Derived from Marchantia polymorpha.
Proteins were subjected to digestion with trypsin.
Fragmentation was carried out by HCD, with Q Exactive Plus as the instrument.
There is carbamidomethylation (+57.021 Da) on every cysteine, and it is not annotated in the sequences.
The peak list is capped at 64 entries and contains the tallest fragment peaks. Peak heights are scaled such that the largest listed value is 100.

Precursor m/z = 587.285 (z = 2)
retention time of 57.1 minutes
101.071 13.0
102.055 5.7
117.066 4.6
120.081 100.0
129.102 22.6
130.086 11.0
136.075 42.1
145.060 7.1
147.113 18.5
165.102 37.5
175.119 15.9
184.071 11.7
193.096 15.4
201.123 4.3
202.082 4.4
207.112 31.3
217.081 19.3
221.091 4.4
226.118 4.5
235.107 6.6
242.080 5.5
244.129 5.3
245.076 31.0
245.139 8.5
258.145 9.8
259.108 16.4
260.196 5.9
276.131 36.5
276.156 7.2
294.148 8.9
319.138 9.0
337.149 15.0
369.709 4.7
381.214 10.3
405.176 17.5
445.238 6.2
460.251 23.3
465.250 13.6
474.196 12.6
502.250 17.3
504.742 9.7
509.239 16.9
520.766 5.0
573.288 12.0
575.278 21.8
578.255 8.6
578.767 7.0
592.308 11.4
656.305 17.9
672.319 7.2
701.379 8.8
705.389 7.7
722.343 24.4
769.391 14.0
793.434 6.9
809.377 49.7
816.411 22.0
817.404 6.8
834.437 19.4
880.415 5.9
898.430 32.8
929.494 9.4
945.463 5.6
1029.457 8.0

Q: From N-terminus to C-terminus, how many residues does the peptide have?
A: 9 residues long.

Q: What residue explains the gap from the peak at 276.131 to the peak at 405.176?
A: The residue matching the gap of 129.045 is glutamate (E), residue mass 129.043.

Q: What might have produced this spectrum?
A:
#1 FQELFSQM(ox)K (0.99)

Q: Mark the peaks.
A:
101.071,immonium Q
102.055,immonium E
120.081,immonium F
129.102,y1-H2O
130.086,y1-NH3
147.113,y1
259.108,b2-NH3
276.131,b2
294.148,y2
405.176,b3
445.238,y4-CH4SO
504.742,y8-H2O^2
509.239,y4
578.767,precursor-NH3^2
592.308,y5-CH4SO
656.305,y5
705.389,y6-CH4SO
769.391,y6
834.437,y7-CH4SO
880.415,b7
898.430,y7

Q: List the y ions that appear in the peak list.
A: y1, y2, y4, y5, y6 and y7.

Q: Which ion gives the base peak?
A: m/z 120.081 is labelled immonium F, which refers to the immonium ion of phenylalanine.